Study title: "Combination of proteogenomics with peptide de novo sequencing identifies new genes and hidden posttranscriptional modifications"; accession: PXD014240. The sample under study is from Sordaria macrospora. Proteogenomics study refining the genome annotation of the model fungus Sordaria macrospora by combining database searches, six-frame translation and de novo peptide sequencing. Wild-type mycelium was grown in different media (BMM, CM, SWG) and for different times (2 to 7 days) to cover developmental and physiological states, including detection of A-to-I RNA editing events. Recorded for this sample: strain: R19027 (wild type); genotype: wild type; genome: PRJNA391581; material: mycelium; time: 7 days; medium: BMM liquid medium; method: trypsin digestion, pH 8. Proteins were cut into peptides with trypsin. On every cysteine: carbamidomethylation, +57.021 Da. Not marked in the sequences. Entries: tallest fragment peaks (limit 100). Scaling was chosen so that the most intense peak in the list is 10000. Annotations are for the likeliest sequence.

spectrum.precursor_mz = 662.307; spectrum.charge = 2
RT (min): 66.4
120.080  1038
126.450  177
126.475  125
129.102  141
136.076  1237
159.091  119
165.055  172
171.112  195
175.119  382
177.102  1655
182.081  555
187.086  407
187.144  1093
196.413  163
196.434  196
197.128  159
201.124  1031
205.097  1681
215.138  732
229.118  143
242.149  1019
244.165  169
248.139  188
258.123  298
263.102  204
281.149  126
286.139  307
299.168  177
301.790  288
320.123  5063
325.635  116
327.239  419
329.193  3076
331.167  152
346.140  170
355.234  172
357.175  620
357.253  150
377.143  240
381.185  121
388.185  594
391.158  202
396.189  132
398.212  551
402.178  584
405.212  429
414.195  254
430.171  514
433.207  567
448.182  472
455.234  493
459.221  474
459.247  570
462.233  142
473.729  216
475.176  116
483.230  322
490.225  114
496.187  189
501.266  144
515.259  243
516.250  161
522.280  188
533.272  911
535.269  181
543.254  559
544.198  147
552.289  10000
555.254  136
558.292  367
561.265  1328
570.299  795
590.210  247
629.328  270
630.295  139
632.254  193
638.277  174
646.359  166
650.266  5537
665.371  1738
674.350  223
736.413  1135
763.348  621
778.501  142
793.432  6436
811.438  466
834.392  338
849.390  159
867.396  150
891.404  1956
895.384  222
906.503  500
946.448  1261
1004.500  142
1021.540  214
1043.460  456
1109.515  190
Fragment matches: 175.119 (y1 +R); 329.193 (y3 +PG); 496.187 (y4 +S(+79.97)); 650.266 (y6 +PG); 325.635 (y6++); 763.348 (y7 +I); 834.392 (y8 +A); 891.404 (y9 +G); 1004.500 (y10 +I); 205.097 (b2 +GF); 320.123 (b3 +D); 433.207 (b4 +I); 490.225 (b5 +G); 561.265 (b6 +A); 674.350 (b7 +I); 398.212 (y4-H3PO4); 455.234 (y5-H3PO4); 552.289 (y6-H3PO4); 632.254 (y6-H2O); 665.371 (y7-H3PO4); 736.413 (y8-H3PO4); 793.432 (y9-H3PO4); 1021.540 (y11-H3PO4); 187.086 (b2-H2O); 543.254 (b6-H2O); 177.102 (a2); 405.212 (a4); 462.233 (a5); 533.272 (a6); 646.359 (a7); 171.112 (IG internal); 201.124 (DI-CO internal); 229.118 (DI internal); 242.149 (IGA internal); 263.102 (FD internal); 286.139 (DIG internal); 355.234 (IGAI internal); 357.175 (DIGA internal); 120.080 (F immonium)
Sequence: GFDIGAIPGS(+79.97)PGR
Confidence: high
Mods: phosphorylation on S10
Formula: C55H87N16O20P
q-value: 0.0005
From protein: Uncharacterized protein (SMACR_04373, A0A8S8ZHL8)
Taxon: Sordaria macrospora
Order not fixed by the main ion series: G1-F2, P8-G9, P11-G12